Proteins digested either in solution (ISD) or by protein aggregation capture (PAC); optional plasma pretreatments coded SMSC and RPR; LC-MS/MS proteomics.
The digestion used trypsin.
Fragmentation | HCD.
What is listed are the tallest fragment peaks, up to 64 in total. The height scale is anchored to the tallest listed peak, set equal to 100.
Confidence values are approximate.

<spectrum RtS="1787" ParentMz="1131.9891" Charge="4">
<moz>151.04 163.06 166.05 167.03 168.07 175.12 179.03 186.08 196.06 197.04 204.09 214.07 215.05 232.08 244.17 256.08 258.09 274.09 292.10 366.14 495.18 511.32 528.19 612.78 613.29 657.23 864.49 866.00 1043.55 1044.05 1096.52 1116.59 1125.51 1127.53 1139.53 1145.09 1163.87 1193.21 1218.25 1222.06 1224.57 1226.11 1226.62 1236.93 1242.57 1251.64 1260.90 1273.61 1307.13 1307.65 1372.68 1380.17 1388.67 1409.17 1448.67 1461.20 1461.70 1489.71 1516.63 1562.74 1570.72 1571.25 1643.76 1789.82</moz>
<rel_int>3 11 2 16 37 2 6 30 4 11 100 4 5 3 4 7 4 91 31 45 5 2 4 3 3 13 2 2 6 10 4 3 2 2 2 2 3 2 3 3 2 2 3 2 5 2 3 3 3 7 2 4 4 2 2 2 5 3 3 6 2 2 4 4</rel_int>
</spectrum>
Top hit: unidentified